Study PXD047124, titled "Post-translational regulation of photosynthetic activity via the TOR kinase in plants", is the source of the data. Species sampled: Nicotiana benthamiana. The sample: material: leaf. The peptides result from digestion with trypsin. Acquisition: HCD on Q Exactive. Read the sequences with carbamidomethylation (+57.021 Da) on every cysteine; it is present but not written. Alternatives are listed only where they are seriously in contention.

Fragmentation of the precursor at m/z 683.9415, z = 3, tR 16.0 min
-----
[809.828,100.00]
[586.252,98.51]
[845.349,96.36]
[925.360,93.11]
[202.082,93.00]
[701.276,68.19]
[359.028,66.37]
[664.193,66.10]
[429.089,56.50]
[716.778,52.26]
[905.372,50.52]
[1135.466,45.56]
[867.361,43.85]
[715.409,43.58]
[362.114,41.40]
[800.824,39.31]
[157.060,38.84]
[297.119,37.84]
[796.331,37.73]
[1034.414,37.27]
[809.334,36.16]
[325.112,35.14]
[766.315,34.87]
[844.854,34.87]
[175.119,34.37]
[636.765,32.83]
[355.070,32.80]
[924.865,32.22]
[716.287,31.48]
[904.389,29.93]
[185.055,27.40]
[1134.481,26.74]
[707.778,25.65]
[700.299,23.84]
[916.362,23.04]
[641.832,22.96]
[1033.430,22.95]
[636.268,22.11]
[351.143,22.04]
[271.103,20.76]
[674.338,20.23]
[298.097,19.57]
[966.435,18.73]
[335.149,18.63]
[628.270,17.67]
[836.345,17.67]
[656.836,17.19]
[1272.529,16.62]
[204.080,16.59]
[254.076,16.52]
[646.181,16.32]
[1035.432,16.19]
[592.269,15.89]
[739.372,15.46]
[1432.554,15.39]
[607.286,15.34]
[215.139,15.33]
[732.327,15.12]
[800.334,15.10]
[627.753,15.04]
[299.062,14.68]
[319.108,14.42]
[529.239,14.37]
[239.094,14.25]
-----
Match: SNCASVCHTEGFNGGHCR (confidence 99%)
PTMs: only the fixed ones
Precursor error: +1.3 ppm
Matched intensity: 36%
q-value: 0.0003
What each peak is:
| m/z | ion |
|---|---|
| 175.119 | y1 |
| 185.055 | b2-NH3 |
| 202.082 | b2 |
| 319.108 | internal CAS |
| 335.149 | y2 |
| 362.114 | b3 |
| 529.239 | y4 |
| 586.252 | y5 |
| 627.753 | y11-NH3²⁺ |
| 636.268 | y11²⁺ |
| 636.765 | y11²⁺+i |
| 700.299 | y6 |
| 707.778 | y12-NH3²⁺ |
| 716.287 | y12²⁺ |
| 800.334 | y14-H2O²⁺ |
| 800.824 | y14-NH3²⁺ |
| 809.334 | y14²⁺ |
| 836.345 | y15-NH3²⁺ |
| 844.854 | y15²⁺ |
| 904.389 | y8 |
| 916.362 | y16-NH3²⁺ |
| 924.865 | y16²⁺ |
| 1033.430 | y9 |
| 1134.481 | y10 |